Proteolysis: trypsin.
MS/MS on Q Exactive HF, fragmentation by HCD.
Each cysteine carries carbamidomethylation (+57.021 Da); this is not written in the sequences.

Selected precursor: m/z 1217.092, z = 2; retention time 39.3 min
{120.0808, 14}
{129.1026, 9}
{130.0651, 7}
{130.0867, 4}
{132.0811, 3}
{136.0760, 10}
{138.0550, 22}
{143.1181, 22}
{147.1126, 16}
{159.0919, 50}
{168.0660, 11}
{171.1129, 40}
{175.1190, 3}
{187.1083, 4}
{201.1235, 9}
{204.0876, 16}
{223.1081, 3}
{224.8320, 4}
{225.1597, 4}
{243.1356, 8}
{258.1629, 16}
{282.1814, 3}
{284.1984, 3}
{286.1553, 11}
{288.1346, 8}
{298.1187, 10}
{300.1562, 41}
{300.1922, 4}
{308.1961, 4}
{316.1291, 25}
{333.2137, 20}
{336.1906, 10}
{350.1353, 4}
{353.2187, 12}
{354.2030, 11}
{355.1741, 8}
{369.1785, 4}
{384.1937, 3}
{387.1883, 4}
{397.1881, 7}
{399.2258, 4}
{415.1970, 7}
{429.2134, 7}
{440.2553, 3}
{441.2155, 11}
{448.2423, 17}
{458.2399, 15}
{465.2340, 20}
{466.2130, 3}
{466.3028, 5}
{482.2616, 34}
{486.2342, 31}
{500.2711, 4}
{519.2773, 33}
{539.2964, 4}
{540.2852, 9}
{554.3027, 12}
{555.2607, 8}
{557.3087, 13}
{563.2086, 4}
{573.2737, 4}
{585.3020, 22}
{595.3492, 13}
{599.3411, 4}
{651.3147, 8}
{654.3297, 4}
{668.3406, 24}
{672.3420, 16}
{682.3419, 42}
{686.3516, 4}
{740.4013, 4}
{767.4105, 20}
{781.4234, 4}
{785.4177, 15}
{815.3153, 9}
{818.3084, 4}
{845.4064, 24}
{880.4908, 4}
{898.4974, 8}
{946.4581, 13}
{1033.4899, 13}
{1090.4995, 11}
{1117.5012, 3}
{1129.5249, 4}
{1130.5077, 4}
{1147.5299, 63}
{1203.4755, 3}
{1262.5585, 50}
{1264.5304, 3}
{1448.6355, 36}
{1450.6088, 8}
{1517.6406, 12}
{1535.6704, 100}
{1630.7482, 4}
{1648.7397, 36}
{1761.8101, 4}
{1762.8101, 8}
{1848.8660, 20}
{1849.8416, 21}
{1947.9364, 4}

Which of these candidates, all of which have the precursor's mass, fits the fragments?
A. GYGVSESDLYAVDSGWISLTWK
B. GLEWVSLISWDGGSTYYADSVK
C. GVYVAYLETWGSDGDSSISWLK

The peptide is GLEWVSLISWDGGSTYYADSVK (B). Matching b and y ions: 1 for A, 24 for B and 1 for C.

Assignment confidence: very likely, 90%
Peak annotations: 129.1026: y1-H2O, 130.0867: y1-NH3, 136.0760: imm. Y, 143.1181: a2, 147.1126: y1, 159.0919: imm. W, 171.1129: b2, 187.1083: int(VS), 201.1235: int(SL), 243.1356: int(LE), 258.1629: int(WV-CO), 282.1814: int(VSL-H2O), 286.1553: int(WV), 288.1346: int(EW-CO), 298.1187: int(EW-H2O), 300.1562: b3, 300.1922: int(VSL), 316.1291: int(EW), 333.2137: y3, 350.1353: int(YAD), 397.1881: int(EWV-H2O), 415.1970: int(EWV), 429.2134: int(LEW), 448.2423: y4, 458.2399: a4, 486.2342: b4, 519.2773: y5, 557.3087: a5, 585.3020: b5, 654.3297: b6-H2O, 672.3420: b6, 682.3419: y6, 767.4105: b7-H2O, 785.4177: b7, 845.4064: y7, 880.4908: b8-H2O, 898.4974: b8, 946.4581: y8, 1033.4899: y9, 1090.4995: y10, 1129.5249: y11-H2O, 1130.5077: y11-NH3, 1147.5299: y11, 1262.5585: y12, 1448.6355: y13, 1517.6406: y14-H2O, 1535.6704: y14, 1630.7482: y15-H2O, 1648.7397: y15, 1761.8101: y16, 1762.8101: y16 M+1, 1848.8660: y17, 1947.9364: y18